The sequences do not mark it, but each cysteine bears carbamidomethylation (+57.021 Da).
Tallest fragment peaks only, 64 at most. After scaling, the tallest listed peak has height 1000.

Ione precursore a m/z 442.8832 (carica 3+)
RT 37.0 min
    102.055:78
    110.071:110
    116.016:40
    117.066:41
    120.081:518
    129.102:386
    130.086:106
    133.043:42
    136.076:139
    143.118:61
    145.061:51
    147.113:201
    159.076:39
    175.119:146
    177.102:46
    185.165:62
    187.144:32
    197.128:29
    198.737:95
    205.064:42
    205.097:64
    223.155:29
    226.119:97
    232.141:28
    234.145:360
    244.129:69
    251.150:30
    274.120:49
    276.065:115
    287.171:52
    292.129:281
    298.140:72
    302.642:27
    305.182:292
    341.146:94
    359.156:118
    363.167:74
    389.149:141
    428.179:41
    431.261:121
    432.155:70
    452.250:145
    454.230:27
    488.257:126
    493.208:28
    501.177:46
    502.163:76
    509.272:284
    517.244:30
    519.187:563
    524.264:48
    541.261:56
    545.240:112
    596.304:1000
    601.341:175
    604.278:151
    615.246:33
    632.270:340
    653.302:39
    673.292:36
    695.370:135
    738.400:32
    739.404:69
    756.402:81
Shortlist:
1. DKDCLVSGFASK [0.99]
Mods: only the fixed ones
Formula: C56H91N15O20S
Theoretical neutral mass: 1325.6286 Da
Precursor error: -0.6 ppm
Matched intensity: 74%
Protein match: Trimeric G-protein gamma subunit (Q8IT61)
Measured neutral mass: 1325.628 Da
Order not shown by the fragments: D1-K2
Marked peaks:
m/z 117.066: internal SG-CO
m/z 120.081: imm F
m/z 129.102: y1-H2O
m/z 130.086: y1-NH3
m/z 133.043: imm C(cam)
m/z 145.061: internal SG
m/z 147.113: y1
m/z 159.076: internal AS
m/z 177.102: internal GF-CO
m/z 205.097: internal GF
m/z 226.119: b2-H2O
m/z 234.145: y2
m/z 244.129: b2
m/z 274.120: internal CL
m/z 276.065: internal DC
m/z 287.171: y3-H2O
m/z 292.129: internal SGF
m/z 305.182: y3
m/z 341.146: b3-H2O
m/z 359.156: b3
m/z 363.167: internal SGFA
m/z 389.149: internal DCL
m/z 452.250: y4
m/z 501.177: b4-H2O
m/z 502.163: b4-NH3
m/z 509.272: y5
m/z 517.244: internal KDCL
m/z 519.187: b4
m/z 596.304: y6
m/z 604.278: a5
m/z 615.246: b5-NH3
m/z 632.270: b5
m/z 695.370: y7

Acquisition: The biological source of the sample is Schistosoma mansoni. Sample conditions: material: esophageal fragment; time: adult, 45 days after mouse infection. Digestion enzyme: trypsin.